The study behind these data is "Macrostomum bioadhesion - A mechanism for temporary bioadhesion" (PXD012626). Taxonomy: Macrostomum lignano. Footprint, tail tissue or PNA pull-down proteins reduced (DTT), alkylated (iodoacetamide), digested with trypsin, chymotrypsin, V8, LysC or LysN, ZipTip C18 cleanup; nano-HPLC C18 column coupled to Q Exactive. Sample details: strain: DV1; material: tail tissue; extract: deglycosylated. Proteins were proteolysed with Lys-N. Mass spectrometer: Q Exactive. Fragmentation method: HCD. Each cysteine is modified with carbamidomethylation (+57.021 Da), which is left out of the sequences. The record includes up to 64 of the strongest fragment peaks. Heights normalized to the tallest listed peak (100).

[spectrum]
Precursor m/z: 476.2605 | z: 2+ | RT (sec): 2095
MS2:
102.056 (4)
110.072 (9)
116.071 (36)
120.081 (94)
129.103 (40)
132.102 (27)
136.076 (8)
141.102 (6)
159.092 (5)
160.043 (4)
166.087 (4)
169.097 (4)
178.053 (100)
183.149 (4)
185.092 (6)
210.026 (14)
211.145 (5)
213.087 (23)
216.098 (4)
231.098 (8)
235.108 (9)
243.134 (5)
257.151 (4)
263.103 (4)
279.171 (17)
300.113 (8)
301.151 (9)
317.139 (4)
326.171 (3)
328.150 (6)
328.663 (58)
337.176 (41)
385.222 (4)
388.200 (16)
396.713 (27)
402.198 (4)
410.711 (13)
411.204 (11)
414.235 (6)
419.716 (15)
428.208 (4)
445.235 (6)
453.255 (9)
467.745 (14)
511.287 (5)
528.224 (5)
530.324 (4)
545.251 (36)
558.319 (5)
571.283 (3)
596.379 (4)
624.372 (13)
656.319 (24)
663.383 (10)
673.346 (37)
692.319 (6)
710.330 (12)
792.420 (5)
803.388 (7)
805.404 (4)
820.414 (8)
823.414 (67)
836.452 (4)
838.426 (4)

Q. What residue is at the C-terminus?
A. The residue is leucine or isoleucine (L/I).

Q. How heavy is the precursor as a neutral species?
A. Multiplying (m/z − 1.00728) by 2 gives a neutral mass of 950.506 Da.

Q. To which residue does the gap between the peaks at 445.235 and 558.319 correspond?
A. Delta = 113.084; match: leucine or isoleucine (L/I) (residue mass 113.084).

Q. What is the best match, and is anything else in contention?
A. KCRLDFL (very strong, 99%)

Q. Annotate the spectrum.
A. 132.102 is y1; 279.171 is y2; 663.383 is y5; 823.414 is y6; 445.235 is b3; 558.319 is b4; 673.346 is b5; 337.176 is b5^2+; 820.414 is b6; 410.711 is b6^2+; 805.404 is y6-18; 428.208 is b3-17; 656.319 is b5-17; 328.663 is b5-17^2+; 803.388 is b6-17; 402.198 is b6-17^2+; 530.324 is a4; 792.420 is a6; 467.745 is parent-17^2+; 235.108 is DF-28 internal; 263.103 is DF internal; 317.139 is CR internal; 385.222 is RLD internal; 545.251 is CRLD internal; 120.081 is F immonium

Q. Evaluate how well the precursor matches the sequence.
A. With a calculated m/z of 476.2577, the error comes to +6.0 ppm.

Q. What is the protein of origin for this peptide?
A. Uncharacterized protein (BOX15_Mlig003755g6, A0A267GBK5), residues 100 to 106 (other genes whose proteins hold it: 2).

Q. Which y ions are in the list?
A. y1, y2, y5 and y6.

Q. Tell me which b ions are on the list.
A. b3, b4, b5 and b6.